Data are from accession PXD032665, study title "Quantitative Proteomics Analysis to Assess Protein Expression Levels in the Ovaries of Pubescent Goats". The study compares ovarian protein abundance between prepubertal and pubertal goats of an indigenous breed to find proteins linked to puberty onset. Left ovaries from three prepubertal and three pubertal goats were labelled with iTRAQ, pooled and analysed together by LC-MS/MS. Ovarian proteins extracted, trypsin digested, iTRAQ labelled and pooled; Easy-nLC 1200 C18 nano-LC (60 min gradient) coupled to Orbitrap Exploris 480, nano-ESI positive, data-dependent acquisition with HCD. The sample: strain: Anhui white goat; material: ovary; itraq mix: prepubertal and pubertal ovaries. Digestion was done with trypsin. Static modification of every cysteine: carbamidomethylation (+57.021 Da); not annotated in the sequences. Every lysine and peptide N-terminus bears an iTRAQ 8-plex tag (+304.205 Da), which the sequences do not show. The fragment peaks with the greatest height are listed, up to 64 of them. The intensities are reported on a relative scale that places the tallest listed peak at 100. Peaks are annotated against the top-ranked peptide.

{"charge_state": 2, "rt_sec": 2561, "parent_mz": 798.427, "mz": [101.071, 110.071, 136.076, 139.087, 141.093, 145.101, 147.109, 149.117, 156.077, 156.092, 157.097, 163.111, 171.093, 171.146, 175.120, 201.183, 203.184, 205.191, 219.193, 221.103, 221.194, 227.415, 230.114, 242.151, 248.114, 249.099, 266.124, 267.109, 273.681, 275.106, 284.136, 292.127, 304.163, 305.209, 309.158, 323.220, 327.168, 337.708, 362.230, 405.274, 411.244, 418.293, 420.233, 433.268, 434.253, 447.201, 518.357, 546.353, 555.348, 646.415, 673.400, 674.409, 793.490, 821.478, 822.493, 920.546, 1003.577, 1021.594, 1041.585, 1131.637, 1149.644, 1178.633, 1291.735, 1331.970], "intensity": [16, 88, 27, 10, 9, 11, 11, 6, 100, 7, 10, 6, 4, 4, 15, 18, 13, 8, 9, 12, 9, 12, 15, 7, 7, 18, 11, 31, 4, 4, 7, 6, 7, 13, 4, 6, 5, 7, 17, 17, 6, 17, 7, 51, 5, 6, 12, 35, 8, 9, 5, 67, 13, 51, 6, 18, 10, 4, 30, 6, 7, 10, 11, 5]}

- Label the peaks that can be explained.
  156.077,y(1)
284.136,y(2)
447.201,y(3)
362.230,b(1)
433.268,b(2)
546.353,b(3)
674.409,b(4)
821.478,b(5)
920.546,b(6)
1021.594,b(7)
1149.644,b(8)
266.124,y(2)-H2O
267.109,y(2)-NH3
1003.577,b(7)-H2O
1131.637,b(8)-H2O
405.274,a(2)
518.357,a(3)
646.415,a(4)
230.114,TQ internal
242.151,IQ internal
292.127,QY internal
101.071,imm. Q
110.071,imm. H
136.076,imm. Y
305.209,cleaved tag

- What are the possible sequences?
  GAIQFVTQYQH
Estimated confidence: confident, 99%